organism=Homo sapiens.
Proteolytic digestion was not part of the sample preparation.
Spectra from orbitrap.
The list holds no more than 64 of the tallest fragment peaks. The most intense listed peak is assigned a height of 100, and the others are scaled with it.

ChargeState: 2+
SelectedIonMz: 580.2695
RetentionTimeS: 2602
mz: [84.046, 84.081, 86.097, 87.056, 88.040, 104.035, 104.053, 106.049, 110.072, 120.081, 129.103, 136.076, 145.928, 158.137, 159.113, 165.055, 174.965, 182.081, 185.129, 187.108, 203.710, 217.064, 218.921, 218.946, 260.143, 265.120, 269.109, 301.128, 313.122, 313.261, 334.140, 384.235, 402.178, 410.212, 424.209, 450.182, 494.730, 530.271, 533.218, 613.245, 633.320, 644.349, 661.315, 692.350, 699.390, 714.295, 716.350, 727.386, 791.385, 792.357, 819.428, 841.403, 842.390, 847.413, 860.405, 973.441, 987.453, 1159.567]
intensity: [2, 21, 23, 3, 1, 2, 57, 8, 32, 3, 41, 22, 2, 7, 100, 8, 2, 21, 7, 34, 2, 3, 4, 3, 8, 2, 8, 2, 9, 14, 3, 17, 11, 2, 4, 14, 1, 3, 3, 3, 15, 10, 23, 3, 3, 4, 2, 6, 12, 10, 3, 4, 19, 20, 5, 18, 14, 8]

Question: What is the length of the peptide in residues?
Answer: 9 residues long.

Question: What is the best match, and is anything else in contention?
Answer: SVMKTYHMY - 99%

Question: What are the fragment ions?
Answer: 159.113 -> a2, 104.053 -> M immonium, 187.108 -> b2, 110.072 -> H immonium, 136.076 -> Y immonium, 182.081 -> y1, 84.081 -> K-NH3 immonium, 847.413 -> b7, 842.390 -> y6, 973.441 -> y7, 450.182 -> y3, 402.178 -> internal TYH, 313.122 -> y2, 269.109 -> internal HM, 260.143 -> internal MK, 424.209 -> b7^2+, 714.295 -> y5, 533.218 -> internal TYHM, 530.271 -> b5-NH3, 692.350 -> b6-H2O, 613.245 -> y4, 301.128 -> internal YH, 265.120 -> internal TY

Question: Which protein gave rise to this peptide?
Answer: SLIT-ROBO Rho GTPase-activating protein 2 (SRGAP2, O75044), residues 162 to 170 (not unique: other genes encoding it, 2).